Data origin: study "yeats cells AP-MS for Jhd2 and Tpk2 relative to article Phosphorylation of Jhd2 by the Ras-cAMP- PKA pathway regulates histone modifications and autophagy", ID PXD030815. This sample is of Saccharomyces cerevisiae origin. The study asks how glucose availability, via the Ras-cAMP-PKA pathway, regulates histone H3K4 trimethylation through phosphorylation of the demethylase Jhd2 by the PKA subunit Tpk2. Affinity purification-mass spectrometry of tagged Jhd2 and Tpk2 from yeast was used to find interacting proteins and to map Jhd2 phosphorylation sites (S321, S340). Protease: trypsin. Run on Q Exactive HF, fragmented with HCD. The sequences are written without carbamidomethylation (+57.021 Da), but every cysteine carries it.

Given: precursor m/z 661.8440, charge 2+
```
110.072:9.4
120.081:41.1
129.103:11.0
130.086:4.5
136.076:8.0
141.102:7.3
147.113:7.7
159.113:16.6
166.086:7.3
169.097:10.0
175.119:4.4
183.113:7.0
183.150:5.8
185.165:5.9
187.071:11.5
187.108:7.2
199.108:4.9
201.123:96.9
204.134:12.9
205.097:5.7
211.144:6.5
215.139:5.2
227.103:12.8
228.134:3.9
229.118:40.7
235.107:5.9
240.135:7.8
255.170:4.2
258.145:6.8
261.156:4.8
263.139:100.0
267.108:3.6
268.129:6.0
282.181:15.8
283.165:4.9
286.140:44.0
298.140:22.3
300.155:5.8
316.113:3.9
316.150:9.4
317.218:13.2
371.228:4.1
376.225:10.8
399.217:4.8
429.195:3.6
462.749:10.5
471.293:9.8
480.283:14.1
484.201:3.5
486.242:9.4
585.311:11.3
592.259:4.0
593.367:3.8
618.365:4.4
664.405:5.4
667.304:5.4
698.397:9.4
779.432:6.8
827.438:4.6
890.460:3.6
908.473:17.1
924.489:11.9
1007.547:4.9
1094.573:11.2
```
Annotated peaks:
* 129.103 = y1-H2O
* 130.086 = y1-NH3
* 136.076 = Y immonium
* 147.113 = y1
* 187.108 = y2-NH3
* 201.123 = a2
* 204.134 = y2
* 229.118 = b2
* 298.140 = b3-H2O
* 300.155 = int(DAL)
* 316.113 = int(EDA)
* 316.150 = b3
* 317.218 = y3
* 429.195 = int(EDAL)
* 480.283 = y4
* 593.367 = y5
* 664.405 = y6
* 779.432 = y7
* 890.460 = y8-H2O
* 908.473 = y8
* 1007.547 = y9
* 1094.573 = y10
Proposed peptide: DLSVEDALYLGK (confidence 0.99)
Modified residues: none | Theoretical neutral mass: 1321.6765 Da | Precursor mass error: -2.3 ppm | Share of listed intensity explained: 40% | Cleavages seen: 10 of 11 | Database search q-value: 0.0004 | Protein: Proteasome subunit beta type-5 (PRE2, P30656) | Residues the ladder does not order: D1-L2